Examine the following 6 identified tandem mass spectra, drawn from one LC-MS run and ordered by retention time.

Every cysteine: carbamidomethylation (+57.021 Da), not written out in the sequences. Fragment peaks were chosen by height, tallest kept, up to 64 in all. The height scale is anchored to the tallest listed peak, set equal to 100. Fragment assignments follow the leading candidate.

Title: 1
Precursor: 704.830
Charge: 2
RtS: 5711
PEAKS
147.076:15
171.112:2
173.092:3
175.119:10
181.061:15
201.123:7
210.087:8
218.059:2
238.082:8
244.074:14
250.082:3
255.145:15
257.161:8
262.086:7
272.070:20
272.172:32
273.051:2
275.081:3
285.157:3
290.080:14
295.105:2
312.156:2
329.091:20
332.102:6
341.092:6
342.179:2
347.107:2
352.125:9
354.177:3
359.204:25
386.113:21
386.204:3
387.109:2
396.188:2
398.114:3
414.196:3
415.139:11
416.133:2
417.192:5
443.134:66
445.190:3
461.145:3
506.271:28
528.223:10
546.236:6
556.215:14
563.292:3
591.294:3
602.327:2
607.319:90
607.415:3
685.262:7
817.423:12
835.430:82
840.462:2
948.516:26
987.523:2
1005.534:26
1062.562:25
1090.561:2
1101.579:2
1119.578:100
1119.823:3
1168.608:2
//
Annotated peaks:
y(1) +R 175.119
y(2) +P 272.172
y(3) +S 359.204
y(4) +F 506.271
y(5) +T 607.319
y(7) +EV 835.430
y(8) +L 948.516
y(9) +G 1005.534
y(10) +G 1062.562
y(11) +G 1119.578
b(2) +EC 290.080
b(5) +GGG 461.145
y(2)-NH3 255.145
y(3)-NH3 342.179
y(7)-H2O 817.423
y(9)-H2O 987.523
b(2)-H2O 272.070
b(3)-H2O 329.091
b(4)-H2O 386.113
b(5)-H2O 443.134
b(6)-H2O 556.215
b(7)-H2O 685.262
a(2) 262.086
int(GL) 171.112
int(VT) 201.123
int(CG) 218.059
int(CGG) 275.081
int(GGGL) 285.157
int(CGGG) 332.102
Candidate sequences:
1. ECGGGLEVTFSPR [99%]

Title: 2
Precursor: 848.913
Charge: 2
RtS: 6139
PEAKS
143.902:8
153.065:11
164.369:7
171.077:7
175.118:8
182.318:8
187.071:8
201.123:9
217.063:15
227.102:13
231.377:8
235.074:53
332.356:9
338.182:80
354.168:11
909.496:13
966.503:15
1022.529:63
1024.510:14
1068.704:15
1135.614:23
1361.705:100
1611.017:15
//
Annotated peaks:
y(1) +R 175.118
y(2) +Y 338.182
y(9) 1022.529
y(10) +I 1135.614
y(12) +PE 1361.705
b(2) +M[Oxidation]S 235.074
b(2)-CH4SO 171.077
b(2)-H2O 217.063
int(PE) 227.102
Candidate sequences:
1. M[Oxidation]STPEIGQGTLIDYR [90%]

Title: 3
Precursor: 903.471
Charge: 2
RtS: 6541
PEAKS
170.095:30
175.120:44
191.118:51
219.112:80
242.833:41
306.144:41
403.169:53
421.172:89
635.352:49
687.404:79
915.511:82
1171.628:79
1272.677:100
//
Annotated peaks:
y(6) 687.404
y(8) +VE 915.511
y(10) +QQ 1171.628
y(11) +T 1272.677
b(2) +FA 219.112
b(3) +S 306.144
b(4) +D 421.172
a(2) 191.118
Candidate sequences:
1. FASDITQQVELEQAVK [90%]

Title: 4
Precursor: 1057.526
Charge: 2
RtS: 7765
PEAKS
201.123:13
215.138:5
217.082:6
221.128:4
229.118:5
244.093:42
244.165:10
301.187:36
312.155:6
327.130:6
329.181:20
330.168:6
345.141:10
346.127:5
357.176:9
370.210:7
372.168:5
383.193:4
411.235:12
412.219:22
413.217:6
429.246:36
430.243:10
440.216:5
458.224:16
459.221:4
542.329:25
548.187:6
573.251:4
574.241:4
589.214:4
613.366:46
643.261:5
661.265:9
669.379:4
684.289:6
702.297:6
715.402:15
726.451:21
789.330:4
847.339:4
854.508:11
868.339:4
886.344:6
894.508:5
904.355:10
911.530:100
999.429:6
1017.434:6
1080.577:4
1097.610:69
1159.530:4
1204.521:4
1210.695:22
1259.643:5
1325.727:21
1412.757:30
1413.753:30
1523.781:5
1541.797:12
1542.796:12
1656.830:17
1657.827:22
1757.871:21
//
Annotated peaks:
y(2) +PK 244.165
y(3) +G 301.187
y(4) +Q 429.246
y(5) +I 542.329
y(6) +A 613.366
y(7) +I 726.451
y(8) +Q 854.508
y(9) +G 911.530
y(10) +W 1097.610
y(11) +L 1210.695
y(12) +D 1325.727
y(13) +S 1412.757
y(14) +E 1541.797
y(15) +D 1656.830
y(16) +T 1757.871
b(3) +GAD 244.093
b(4) +I 357.176
b(5) +T 458.224
b(6) +D 573.251
b(7) +E 702.297
b(8) +S 789.330
b(9) +D 904.355
b(10) +L 1017.434
y(4)-H2O 411.235
y(4)-NH3 412.219
y(9)-NH3 894.508
y(10)-NH3 1080.577
y(14)-H2O 1523.781
b(5)-H2O 440.216
b(7)-H2O 684.289
b(9)-H2O 886.344
b(10)-H2O 999.429
a(4) 329.181
int(DI-CO) 201.123
int(IT) 215.138
int(TD) 217.082
int(DI) 229.118
int(DIT-H2O) 312.155
int(DIT) 330.168
int(TDE) 346.127
int(GQIA) 370.210
int(WGQ) 372.168
y(13) isotope 1413.753
y(14) isotope 1542.796
y(15) isotope 1657.827
Candidate sequences:
1. GADITDESDLWGQIAIQGPK [99%]

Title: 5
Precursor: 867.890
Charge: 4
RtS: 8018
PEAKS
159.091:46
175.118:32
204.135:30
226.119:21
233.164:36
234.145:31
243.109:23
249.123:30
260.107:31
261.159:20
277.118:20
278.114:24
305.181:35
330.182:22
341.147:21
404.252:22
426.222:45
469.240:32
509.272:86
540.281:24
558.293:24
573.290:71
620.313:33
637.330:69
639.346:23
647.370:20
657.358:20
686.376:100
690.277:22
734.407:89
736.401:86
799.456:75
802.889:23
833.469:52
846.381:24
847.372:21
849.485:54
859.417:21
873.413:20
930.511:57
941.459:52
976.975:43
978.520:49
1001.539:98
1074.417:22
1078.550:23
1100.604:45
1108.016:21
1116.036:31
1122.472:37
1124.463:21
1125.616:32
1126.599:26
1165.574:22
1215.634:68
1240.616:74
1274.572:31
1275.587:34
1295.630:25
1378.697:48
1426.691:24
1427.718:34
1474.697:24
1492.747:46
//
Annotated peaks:
y(1) +R 175.118
y(3) +NH 426.222
y(4) +F 573.290
y(5) +L 686.376
y(6) +L 799.456
y(8) +AM 1001.539
y(9) +V 1100.604
y(10) +D 1215.634
y(11) +Y 1378.697
y(12) +N 1492.747
y(15) 2+ +FNQ 941.459
y(16) 2+ +A 976.975
b(3) +AGM 260.107
y(14)-NH3 2+ 859.417
b(13)-H2O 1074.417
int(GGY) 278.114
Candidate sequences:
1. AGMATGEDAGSSGFGGYAFNQNYDVAMLLFNHR [90%]

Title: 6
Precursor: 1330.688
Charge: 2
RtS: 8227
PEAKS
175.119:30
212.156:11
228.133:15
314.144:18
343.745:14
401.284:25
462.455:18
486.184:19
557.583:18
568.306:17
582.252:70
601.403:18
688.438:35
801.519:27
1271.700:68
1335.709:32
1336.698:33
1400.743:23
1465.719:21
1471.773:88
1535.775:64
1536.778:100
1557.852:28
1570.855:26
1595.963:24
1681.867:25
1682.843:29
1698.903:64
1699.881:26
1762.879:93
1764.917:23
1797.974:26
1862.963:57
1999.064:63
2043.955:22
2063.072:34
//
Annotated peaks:
y(1) +R 175.119
y(3) +LI 401.284
y(5) +SI 601.403
y(6) +S 688.438
y(7) +I 801.519
y(12) 1335.709
y(14) +AE 1535.775
y(16) +QV 1762.879
b(3) +NAQ 314.144
y(12)-CH4SO 1271.700
y(13)-CH4SO 1400.743
y(14)-CH4SO 1471.773
y(16)-CH4SO 1698.903
y(17)-CH4SO 1797.974
b(6)-NH3 582.252
y(14) isotope 1536.778
Candidate sequences:
1. NAQDGISLVQVAEGSM[Oxidation]NEISSILIR [90%]

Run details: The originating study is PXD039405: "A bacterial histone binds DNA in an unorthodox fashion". The proteins had been digested by trypsin. Fragmentation | HCD.